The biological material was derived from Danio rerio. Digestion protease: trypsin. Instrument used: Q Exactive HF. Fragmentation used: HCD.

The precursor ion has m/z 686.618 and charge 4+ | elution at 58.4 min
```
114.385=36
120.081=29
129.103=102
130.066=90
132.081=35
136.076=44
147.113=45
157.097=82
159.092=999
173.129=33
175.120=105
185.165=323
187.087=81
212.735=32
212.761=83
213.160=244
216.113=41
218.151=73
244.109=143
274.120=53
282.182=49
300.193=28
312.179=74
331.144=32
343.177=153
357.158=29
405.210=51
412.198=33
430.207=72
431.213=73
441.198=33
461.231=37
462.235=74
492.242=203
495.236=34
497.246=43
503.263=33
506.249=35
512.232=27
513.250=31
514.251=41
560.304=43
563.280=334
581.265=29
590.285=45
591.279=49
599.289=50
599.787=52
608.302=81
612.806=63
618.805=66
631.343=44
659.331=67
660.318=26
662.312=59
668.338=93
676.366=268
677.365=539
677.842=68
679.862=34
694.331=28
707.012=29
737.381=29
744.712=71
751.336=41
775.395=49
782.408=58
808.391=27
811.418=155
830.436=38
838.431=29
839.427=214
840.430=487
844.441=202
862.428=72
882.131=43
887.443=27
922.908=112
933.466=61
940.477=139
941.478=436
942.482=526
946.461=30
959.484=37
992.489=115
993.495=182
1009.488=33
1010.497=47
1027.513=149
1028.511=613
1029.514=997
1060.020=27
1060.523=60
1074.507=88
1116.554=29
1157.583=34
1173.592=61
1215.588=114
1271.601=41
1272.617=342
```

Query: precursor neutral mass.
2742.443 Da, from (m/z − 1.00728) × 4.

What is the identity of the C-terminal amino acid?
Lysine, symbol K.

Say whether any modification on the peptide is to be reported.
No, none to report.

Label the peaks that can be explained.
- 129.103: y1-H2O+
- 147.113: y1+
- 185.165: a2+
- 213.160: b2+
- 218.151: y2+
- 461.231: y4+
- 497.246: y14+++
- 560.304: y5+
- 631.343: y6+
- 707.012: y20+++
- 744.712: y21+++
- 782.408: y22+++
- 811.418: y23+++
- 830.436: y8+
- 844.441: y24+++
- 882.131: y25+++
- 941.478: y9-H2O+
- 959.484: y9+
- 1009.488: y19++
- 1060.020: y20++
- 1060.523: y20++ M+1
- 1074.507: y10+
- 1116.554: y21++
- 1173.592: y11+

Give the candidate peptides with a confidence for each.
VLVSLLTAGRDESTKVDEAQAVQDAK
Assignment confidence: almost certain, 99%
Other contenders: -
Probably co-isolated: VGWSTYLASTER [z=2] - b2+ 157.097, y1+ 175.120, b3+ 343.177, y3+ 405.210, b4+ 430.207, y4+ 492.242, y5+ 563.280, y6+ 676.366, y7+ 839.427, y8+ 940.477, y9+ 1027.513